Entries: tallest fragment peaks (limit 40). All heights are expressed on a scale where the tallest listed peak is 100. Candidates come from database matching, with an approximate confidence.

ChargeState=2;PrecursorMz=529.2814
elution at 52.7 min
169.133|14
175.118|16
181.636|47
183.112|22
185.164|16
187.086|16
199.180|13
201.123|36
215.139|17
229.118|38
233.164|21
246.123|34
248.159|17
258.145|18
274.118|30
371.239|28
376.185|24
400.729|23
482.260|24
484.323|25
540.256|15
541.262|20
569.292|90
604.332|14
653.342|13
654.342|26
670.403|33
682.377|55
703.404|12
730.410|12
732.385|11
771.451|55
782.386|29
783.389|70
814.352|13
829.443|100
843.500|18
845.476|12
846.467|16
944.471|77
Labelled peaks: [(829.443, "y7"), (569.292, "y5"), (944.471, "y8"), (682.377, "y6"), (229.118, "b2"), (201.123, "a2"), (376.185, "b3"), (482.260, "y4"), (248.159, "y2")]
Peptide matches: {"LDFLSSFTK": "secure, 99%"}
Elemental formula: C50H76N10O15
Precursor error: -0.9 ppm
Bond coverage: 6 of 8
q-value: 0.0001
Protein: Recyclin-1 (RCY1, P39531)
Residues: 451-459
Protein's organism: Saccharomyces cerevisiae

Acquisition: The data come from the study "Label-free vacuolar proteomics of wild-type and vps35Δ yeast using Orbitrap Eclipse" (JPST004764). The sample was sourced from Saccharomyces cerevisiae. Experimental condition: strain: BY4741; material: isolated vacuoles; genotype: vps35 deletion; time: stationary phase. Protein digestion was performed with trypsin. Mass spectrometer: Orbitrap Eclipse. Fragmentation method: HCD.